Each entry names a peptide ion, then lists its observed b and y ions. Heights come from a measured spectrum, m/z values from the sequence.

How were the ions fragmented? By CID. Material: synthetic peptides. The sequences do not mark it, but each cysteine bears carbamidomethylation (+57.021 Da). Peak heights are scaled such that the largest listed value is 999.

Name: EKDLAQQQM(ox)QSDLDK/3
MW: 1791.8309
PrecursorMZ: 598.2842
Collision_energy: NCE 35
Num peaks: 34
243.632 10 b4^2
258.145 80 b2
262.140 220 y2
343.179 40 b6^2
353.174 60 y6^2
373.172 40 b3
375.224 200 y3
407.209 80 b7^2
426.692 210 y7^2
471.238 140 b8^2
486.256 160 b4
490.251 689 y4
544.756 290 b9^2
554.751 999 y9^2
557.293 240 b5
577.283 979 y5
608.785 60 b10^2
618.780 759 y10^2
652.301 60 b11^2
654.298 719 y11^2
685.352 280 b6
705.341 629 y6
709.814 170 b12^2
710.840 180 y12^2
766.357 150 b13^2
768.354 609 y13^2
813.410 160 b7
823.870 320 b14^2
832.401 40 y14^2
852.377 679 y7
941.469 60 b8
980.435 260 y8
1088.504 10 b9
1108.494 80 y9

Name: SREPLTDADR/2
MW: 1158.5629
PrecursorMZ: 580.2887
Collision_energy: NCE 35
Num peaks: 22
175.119 250 y1
244.140 110 b2
290.146 10 y2
342.687 30 b6^2
345.674 90 y6^2
361.183 679 y3
373.183 190 b3
394.201 60 y7^2
400.201 30 b7^2
435.719 20 b8^2
458.722 40 y8^2
470.236 30 b4
476.210 70 y4
493.233 40 b9^2
536.773 70 y9^2
684.367 70 b6
690.342 40 y6
787.394 430 y7
799.394 999 b7
870.432 80 b8
916.437 130 y8
985.458 599 b9

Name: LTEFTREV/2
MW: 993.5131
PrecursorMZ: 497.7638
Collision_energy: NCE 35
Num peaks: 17
215.139 338 b2
247.129 40 y2
326.177 216 y5^2
344.182 81 b3
374.703 67 b6^2
390.698 122 y6^2
403.230 135 y3
439.224 526 b7^2
441.222 230 y7^2
491.250 27 b4
504.278 243 y4
592.298 40 b5
651.346 567 y5
748.399 257 b6
780.389 999 y6
877.441 149 b7
881.436 149 y7

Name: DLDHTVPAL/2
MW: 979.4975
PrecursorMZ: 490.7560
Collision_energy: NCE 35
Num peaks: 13
203.139 20 y2
229.118 20 b2
300.192 919 y3
376.701 20 y7^2
389.690 70 b7^2
425.209 130 b8^2
433.243 20 y8^2
481.204 190 b4
637.367 30 y6
681.320 999 b6
752.394 40 y7
778.373 20 b7
849.410 250 b8

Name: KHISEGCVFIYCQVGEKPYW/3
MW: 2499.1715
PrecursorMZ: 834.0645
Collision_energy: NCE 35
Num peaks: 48
297.158 20 y4^2
298.164 10 b5^2
361.679 20 y5^2
368.160 30 y2
379.245 20 b3
406.690 10 b7^2
439.724 20 y7^2
456.224 50 b8^2
465.213 210 y3
466.277 80 b4
503.753 10 y8^2
529.758 140 b9^2
583.769 60 y9^2
586.300 280 b10^2
593.308 270 y4
595.320 90 b5
652.341 30 b6
665.300 160 y10^2
667.832 180 b11^2
721.842 70 y11^2
722.351 210 y5
747.847 180 b12^2
779.372 559 y6
795.376 120 y12^2
811.876 350 b13^2
812.372 470 b7
844.911 20 y13^2
861.411 899 b14^2
878.441 160 y7
889.921 260 b15^2
911.440 280 b8
953.437 40 y15^2
954.443 769 b16^2
1006.499 110 y8
1017.958 30 y16^2
1018.490 999 b17^2
1058.509 70 b9
1061.474 50 y17^2
1067.016 40 b18^2
1118.016 20 y18^2
1148.548 809 b19^2
1166.530 120 y9
1171.593 120 b10
1186.546 110 y19^2
1329.593 90 y10
1334.656 60 b11
1442.677 20 y11
1589.746 10 y12

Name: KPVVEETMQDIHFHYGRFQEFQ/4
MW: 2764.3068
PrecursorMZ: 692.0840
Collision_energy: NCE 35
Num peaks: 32
294.145 80 y2
537.754 120 y8^2
553.334 40 b5
564.612 80 b14^3
579.279 40 b10^2
617.957 80 y14^3
618.966 200 b15^3
637.973 40 b16^3
661.637 80 y15^3
679.817 120 y10^2
682.377 80 b6
704.350 40 b12^2
739.030 80 b18^3
748.347 160 y11^2
777.885 40 b13^2
781.716 360 b19^3
783.425 240 b7
804.889 160 y12^2
814.371 80 y19^3
846.414 200 b14^2
847.394 240 y20^3
854.416 80 y6
862.402 480 y13^2
879.745 999 y21^3
911.437 80 y7
914.465 120 b8
926.432 519 y14^2
927.946 200 b15^2
991.952 160 y15^2
1042.524 80 b9
1074.500 40 y8
1157.551 80 b10